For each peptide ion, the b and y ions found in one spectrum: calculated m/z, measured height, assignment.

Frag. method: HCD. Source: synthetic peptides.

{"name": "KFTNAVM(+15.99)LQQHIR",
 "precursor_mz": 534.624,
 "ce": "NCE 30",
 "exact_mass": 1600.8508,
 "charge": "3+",
 "x": [175.119, 213.135, 276.171, 288.203, 331.187, 377.218, 397.735, 404.705, 425.262, 471.253, 491.261, 520.787, 525.276, 553.320, 556.306, 562.298, 613.327, 657.835, 661.367, 663.851, 681.379, 714.377, 737.385, 794.463, 808.402, 921.486, 941.499, 1040.567, 1049.545],
 "y": [52, 5, 18, 33, 12, 5, 14, 32, 56, 27, 6, 20, 14, 100, 15, 61, 18, 15, 48, 56, 86, 5, 55, 77, 39, 15, 50, 11, 5],
 "annotation": ["y1", "y3++", "b2", "y2", "b6++", "b3", "y6++", "b7++", "y3", "y7++", "b4", "y8++", "b9++", "y4", "y9++", "b5", "y10++", "b11++", "b6", "y11++", "y5", "b12++", "y12++", "y6", "b7", "b8", "y7", "y8", "b9"]}

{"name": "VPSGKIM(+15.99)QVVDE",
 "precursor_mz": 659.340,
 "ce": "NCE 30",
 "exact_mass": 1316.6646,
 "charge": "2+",
 "x": [148.060, 197.128, 263.087, 284.160, 362.156, 429.231, 461.224, 469.277, 478.765, 528.299, 582.361, 585.813, 589.283, 609.805, 729.396, 736.318, 857.455, 956.523, 1034.519, 1055.592, 1121.551, 1170.619, 1218.604],
 "y": [26, 26, 87, 6, 23, 66, 5, 5, 100, 21, 9, 26, 4, 76, 10, 3, 30, 50, 7, 22, 26, 3, 9],
 "annotation": ["y1", "b2", "y2", "b3", "y3", "b8++", "y4", "b5", "b9++", "b10++", "b6", "b11++", "y5", "y11++", "b7", "y6", "b8", "b9", "y9", "b10", "y10", "b11", "y11"]}

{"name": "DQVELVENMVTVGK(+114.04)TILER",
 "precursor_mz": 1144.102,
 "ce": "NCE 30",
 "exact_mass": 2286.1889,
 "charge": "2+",
 "x": [175.119, 244.093, 304.162, 343.161, 417.246, 472.204, 585.288, 631.377, 684.356, 813.399, 873.515, 927.442, 930.537, 1029.605, 1058.482, 1130.653, 1157.551, 1229.721, 1357.667, 1360.762, 1474.805, 1603.847, 1702.916, 1816.000],
 "y": [14, 66, 10, 40, 22, 62, 60, 22, 38, 14, 17, 9, 100, 32, 31, 100, 12, 52, 8, 32, 38, 60, 25, 15],
 "annotation": ["y1", "b2", "y2", "b3", "y3", "b4", "b5", "y5", "b6", "b7", "y6", "b8", "y7", "y8", "b9", "y9", "b10", "y10", "b12", "y11", "y12", "y13", "y14", "y15"]}